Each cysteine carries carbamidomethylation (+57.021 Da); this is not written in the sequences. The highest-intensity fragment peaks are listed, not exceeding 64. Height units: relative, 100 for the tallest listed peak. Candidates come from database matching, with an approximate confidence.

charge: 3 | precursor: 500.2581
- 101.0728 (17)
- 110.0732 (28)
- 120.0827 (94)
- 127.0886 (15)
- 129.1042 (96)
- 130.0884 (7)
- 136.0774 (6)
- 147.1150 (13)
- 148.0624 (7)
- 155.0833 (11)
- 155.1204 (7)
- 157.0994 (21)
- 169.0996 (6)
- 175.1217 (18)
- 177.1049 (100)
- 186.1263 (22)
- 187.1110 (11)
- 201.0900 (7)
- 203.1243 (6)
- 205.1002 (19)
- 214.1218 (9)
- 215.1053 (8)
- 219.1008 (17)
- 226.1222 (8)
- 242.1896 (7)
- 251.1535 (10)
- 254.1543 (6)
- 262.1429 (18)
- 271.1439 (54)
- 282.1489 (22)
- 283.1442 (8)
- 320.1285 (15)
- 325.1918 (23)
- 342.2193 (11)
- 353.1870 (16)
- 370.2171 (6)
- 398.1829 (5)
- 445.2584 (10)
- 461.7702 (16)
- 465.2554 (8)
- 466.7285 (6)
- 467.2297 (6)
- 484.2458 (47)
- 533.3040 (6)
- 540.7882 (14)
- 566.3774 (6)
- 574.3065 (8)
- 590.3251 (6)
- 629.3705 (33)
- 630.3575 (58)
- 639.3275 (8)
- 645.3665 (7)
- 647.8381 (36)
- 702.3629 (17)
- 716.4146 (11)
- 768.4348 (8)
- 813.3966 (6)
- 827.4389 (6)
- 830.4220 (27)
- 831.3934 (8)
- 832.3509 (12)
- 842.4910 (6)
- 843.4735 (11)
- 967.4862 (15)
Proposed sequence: GFDVIHQQEQAAR [confident, 99%]
Modifications: none
Elemental formula: C64H99N21O21
Theoretical neutral mass: 1497.7324 Da
Precursor error: +13.3 ppm
Bonds covered: 9 of 12
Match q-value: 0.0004
Observed mass: 1497.752 Da
Peak assignments:
- 101.0728 (17) imm. Q
- 110.0732 (28) imm. H
- 120.0827 (94) imm. F
- 127.0886 (15) n/a
- 129.1042 (96) n/a
- 130.0884 (7) n/a
- 136.0774 (6) n/a
- 147.1150 (13) n/a
- 148.0624 (7) n/a
- 155.0833 (11) n/a
- 155.1204 (7) n/a
- 157.0994 (21) n/a
- 169.0996 (6) n/a
- 175.1217 (18) y1+
- 177.1049 (100) a2+
- 186.1263 (22) n/a
- 187.1110 (11) n/a
- 201.0900 (7) n/a
- 203.1243 (6) n/a
- 205.1002 (19) b2+
- 214.1218 (9) n/a
- 215.1053 (8) n/a
- 219.1008 (17) n/a
- 226.1222 (8) n/a
- 242.1896 (7) n/a
- 251.1535 (10) n/a
- 254.1543 (6) n/a
- 262.1429 (18) n/a
- 271.1439 (54) n/a
- 282.1489 (22) n/a
- 283.1442 (8) n/a
- 320.1285 (15) b3+
- 325.1918 (23) n/a
- 342.2193 (11) n/a
- 353.1870 (16) n/a
- 370.2171 (6) n/a
- 398.1829 (5) n/a
- 445.2584 (10) y4+
- 461.7702 (16) n/a
- 465.2554 (8) int. DVIH
- 466.7285 (6) n/a
- 467.2297 (6) n/a
- 484.2458 (47) y8++
- 533.3040 (6) n/a
- 540.7882 (14) y9++
- 566.3774 (6) n/a
- 574.3065 (8) y5+
- 590.3251 (6) y10++
- 629.3705 (33) n/a
- 630.3575 (58) n/a
- 639.3275 (8) y11-NH3++
- 645.3665 (7) n/a
- 647.8381 (36) y11++
- 702.3629 (17) y6+
- 716.4146 (11) n/a
- 768.4348 (8) n/a
- 813.3966 (6) y7-NH3+
- 827.4389 (6) n/a
- 830.4220 (27) y7+
- 831.3934 (8) n/a
- 832.3509 (12) n/a
- 842.4910 (6) n/a
- 843.4735 (11) n/a
- 967.4862 (15) y8+
Probably mixed in: GVNVPNASIK, 2+, precursor 499.79. Ions: 147.1150 -> y1+, 157.0994 -> b2+, 271.1439 -> b3+, 370.2171 -> b4+, 629.3705 -> y6+, 842.4910 -> y8+

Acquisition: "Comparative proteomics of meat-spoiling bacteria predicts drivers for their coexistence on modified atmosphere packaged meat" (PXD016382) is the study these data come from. Experimental condition: material: bacterial cells; medium: meat simulation medium; time: exponential growth phase. enzyme=trypsin. The fragmentation method was HCD, and the measurements were made on Q Exactive HF-X.